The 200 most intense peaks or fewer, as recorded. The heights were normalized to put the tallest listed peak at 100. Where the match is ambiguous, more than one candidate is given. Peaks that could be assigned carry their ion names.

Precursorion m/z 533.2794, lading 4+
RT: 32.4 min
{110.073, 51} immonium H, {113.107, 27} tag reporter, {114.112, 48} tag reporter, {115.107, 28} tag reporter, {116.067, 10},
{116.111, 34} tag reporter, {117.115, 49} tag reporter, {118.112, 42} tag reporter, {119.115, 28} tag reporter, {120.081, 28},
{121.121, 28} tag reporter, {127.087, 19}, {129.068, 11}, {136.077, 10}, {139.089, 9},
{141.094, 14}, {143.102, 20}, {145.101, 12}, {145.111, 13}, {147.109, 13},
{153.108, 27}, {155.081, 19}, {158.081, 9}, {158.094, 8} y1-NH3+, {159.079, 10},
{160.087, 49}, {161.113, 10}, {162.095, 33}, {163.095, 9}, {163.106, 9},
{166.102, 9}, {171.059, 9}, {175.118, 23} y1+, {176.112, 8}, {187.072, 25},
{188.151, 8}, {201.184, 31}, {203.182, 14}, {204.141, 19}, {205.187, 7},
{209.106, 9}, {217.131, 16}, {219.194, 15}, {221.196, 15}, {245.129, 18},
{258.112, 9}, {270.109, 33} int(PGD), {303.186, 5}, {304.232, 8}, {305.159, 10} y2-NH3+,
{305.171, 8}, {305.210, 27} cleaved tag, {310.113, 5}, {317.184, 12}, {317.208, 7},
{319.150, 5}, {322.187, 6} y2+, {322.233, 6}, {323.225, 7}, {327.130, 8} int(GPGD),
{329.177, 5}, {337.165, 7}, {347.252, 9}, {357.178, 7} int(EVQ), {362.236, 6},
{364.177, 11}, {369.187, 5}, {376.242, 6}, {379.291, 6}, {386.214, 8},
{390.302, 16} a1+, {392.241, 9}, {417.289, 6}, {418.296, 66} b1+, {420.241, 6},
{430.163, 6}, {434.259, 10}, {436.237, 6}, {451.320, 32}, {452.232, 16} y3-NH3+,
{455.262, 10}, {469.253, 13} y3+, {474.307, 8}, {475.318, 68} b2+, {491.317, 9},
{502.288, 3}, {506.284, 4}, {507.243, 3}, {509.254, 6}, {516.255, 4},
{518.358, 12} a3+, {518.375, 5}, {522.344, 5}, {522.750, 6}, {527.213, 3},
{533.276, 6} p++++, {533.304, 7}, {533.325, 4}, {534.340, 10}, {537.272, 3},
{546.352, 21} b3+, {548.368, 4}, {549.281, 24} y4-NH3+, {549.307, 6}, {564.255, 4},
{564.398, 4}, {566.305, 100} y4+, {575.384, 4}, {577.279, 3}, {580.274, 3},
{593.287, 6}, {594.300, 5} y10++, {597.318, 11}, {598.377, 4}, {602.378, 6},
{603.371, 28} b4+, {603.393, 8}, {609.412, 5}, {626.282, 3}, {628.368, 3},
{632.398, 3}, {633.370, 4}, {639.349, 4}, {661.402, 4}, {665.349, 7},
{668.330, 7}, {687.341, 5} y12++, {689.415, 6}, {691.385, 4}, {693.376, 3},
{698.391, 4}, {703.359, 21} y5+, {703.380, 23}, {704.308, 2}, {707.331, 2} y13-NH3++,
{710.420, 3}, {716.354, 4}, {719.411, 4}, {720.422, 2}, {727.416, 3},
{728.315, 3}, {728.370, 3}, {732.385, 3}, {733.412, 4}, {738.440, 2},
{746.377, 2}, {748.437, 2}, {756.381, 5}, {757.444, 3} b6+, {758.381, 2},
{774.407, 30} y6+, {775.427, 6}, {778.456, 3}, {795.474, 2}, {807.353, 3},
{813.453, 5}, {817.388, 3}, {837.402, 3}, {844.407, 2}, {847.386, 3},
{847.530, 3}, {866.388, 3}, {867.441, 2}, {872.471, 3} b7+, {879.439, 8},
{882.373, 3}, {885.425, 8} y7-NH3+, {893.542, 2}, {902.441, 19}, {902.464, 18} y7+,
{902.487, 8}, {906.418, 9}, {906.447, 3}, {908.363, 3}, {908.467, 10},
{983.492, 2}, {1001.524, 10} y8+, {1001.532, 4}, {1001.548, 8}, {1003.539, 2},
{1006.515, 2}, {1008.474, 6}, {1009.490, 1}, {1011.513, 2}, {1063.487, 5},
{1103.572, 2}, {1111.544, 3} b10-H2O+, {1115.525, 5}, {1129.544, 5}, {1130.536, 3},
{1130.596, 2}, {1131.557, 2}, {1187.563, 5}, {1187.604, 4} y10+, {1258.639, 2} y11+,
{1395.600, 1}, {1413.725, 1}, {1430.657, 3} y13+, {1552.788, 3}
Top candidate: [+304.2054]-LGAGPGDAGEVQAHPFFR 0.99
Elemental formula: C89[13C]7H144N27[15N]O27; Calculated mass: 2129.0961 Da; Error: -3.6 ppm; Explained intensity: 44%; Bonds covered: 16 of 17; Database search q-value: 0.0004; Precursor neutral mass: 2129.088 Da

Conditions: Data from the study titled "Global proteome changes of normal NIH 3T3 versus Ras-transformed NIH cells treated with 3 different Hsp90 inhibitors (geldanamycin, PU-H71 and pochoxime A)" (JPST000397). Species sampled: Mus musculus. Recorded for this sample: material: cultured fibroblast cells; time: 24 h treatment; medium: DMEM with 10% fetal bovine serum; mixed in run: normal NIH-3T3 and Ras-transformed NIH-3T3 cells treated with vehicle (DMSO), geldanamycin, PU-H71 or pochoxime A. Proteins were digested with trypsin. The instrument was TripleTOF 5600.